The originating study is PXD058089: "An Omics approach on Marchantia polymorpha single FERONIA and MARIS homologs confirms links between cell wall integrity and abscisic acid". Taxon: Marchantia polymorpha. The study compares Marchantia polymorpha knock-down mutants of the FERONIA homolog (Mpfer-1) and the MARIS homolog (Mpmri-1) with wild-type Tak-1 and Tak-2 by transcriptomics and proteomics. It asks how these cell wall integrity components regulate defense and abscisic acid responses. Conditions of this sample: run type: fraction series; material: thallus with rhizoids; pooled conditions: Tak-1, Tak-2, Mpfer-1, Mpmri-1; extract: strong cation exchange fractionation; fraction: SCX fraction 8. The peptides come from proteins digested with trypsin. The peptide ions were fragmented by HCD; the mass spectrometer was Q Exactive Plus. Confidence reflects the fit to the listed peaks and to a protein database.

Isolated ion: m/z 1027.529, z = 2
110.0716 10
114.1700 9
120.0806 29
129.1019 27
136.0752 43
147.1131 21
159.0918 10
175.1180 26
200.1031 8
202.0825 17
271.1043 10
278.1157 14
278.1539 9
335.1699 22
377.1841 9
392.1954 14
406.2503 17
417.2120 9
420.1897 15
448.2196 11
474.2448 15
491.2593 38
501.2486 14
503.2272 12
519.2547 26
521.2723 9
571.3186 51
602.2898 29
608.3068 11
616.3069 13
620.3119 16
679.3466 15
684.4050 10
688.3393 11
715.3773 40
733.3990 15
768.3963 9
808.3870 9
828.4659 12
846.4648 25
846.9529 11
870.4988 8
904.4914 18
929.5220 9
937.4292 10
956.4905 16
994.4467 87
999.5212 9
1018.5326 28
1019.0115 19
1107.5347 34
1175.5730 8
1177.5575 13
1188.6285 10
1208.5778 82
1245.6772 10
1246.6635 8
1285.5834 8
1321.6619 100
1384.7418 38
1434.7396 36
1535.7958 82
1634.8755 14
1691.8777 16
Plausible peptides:
1. AAGYGVTILTLGEEASDKMK (0.99)
Chemical formula: C89H148N22O31S; Explained intensity: 71%; Order not fixed by the main ion series: none
Fragment annotation:
y12 1321.6619
y9 994.4467
y14 1535.7958
y11 1208.5778
imm Y 136.0752
b8-H2O 715.3773
a6 491.2593
y13 1434.7396
y10 1107.5347
b7-H2O 602.2898
p-H2O++ 1018.5326
y1-H2O 129.1019
b6 519.2547
b9 846.4648
y1 147.1131
p-NH3++ 1019.0115
y3 406.2503
y18++ 956.4905
b7 620.3119
y16 1691.8777
b5 420.1897
y6 679.3466
b8 733.3990
a5 392.1954
y15 1634.8755
internal-GYG 278.1157
b6-H2O 501.2486
b9-H2O 828.4659
y5 608.3068
y8 937.4292
b10-H2O 929.5220
y2 278.1539
y4 521.2723
y14++ 768.3963
y7 808.3870
internal-GYGV 377.1841
b3 200.1031
b13 1246.6635